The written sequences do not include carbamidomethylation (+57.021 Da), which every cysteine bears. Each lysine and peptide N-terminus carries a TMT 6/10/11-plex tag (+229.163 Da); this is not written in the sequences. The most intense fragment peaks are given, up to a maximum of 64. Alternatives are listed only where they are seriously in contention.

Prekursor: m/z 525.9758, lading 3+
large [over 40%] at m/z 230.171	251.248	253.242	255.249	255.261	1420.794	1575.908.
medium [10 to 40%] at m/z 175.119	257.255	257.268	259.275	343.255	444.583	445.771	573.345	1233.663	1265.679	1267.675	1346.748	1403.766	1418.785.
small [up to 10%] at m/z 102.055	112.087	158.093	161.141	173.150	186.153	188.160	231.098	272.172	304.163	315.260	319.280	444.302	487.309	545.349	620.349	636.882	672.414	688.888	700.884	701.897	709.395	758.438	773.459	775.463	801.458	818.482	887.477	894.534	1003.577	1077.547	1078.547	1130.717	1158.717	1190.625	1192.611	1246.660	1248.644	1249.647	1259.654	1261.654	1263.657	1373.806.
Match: LTEVEKNER
Posterior probability: 99%
Modified residues: only the fixed ones
Bond coverage: 8 of 8
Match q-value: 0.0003
Observed mass: 1574.906 Da
Matched peaks:
175.119,y1
304.163,y2
775.463,y4
1003.577,y6
1233.663,y8
343.255,b1
444.302,b2
573.345,b3
672.414,b4
801.458,b5
1158.717,b6
636.882,b7(2+)
158.093,y1-NH3
758.438,y4-NH3
887.477,y5-NH3
315.260,a1
545.349,a3
773.459,a5
1130.717,a6
1575.908,prec
102.055,imm(E)
112.087,imm(R-NH3)
230.171,tag ion

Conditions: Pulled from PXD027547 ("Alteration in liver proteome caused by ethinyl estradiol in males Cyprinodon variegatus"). The sample is from Cyprinodon variegatus. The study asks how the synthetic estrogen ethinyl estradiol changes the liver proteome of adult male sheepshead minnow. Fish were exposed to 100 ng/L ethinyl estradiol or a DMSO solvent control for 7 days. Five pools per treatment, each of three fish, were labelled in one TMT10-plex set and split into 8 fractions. Experimental condition: run type: fraction series; material: liver; sex: male; TMT mix: 5 ethinyl estradiol 100 ng/L pools and 5 solvent control (DMSO) pools; time: 7 days exposure. The protease here was trypsin. The experiment used LTQ Orbitrap Elite as its mass spectrometer.